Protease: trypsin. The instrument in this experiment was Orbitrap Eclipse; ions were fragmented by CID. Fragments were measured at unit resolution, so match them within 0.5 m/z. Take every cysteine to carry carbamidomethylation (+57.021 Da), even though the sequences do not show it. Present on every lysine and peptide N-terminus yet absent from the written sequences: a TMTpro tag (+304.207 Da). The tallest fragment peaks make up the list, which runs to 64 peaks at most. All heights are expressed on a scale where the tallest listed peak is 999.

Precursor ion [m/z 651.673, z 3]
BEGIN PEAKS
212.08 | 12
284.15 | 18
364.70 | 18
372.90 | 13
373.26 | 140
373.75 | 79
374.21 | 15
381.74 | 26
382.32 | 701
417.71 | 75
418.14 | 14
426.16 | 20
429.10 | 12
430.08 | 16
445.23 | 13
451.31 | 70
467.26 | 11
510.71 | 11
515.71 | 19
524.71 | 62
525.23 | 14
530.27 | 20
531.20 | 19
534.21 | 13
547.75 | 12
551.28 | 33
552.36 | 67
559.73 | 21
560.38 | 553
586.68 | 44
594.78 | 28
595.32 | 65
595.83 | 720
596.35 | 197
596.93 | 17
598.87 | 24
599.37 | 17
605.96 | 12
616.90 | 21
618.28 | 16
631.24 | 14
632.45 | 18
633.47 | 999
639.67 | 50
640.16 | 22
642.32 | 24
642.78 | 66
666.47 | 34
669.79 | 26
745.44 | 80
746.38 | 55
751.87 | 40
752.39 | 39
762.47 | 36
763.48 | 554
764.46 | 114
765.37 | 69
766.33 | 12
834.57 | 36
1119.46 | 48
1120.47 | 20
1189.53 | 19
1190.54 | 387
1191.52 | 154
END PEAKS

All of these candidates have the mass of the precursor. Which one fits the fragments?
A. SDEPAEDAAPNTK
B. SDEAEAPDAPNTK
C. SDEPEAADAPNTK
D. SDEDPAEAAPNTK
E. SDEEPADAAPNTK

Answer: E
Counting the matched b and y ions gives 10 for A, 10 for B, 10 for C, 9 for D and 12 for E.

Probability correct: 99%
Peak labels: 595.83 b9++, 382.32 y4++, 763.48 y4, 560.38 b8++, 1190.54 b9, 1191.52 b9 iso1, 373.26 y4-H2O++, 764.46 y4 iso1, 745.44 y4-H2O, 417.71 y5++, 451.31 y1, 765.37 b4, 552.36 y2, 524.71 b7++, 1119.46 b8, 751.87 b12++, 834.57 y5, 666.47 y3, 551.28 b8-H2O++, 594.78 y9++, 1120.47 b8 iso1, 766.33 b4 iso1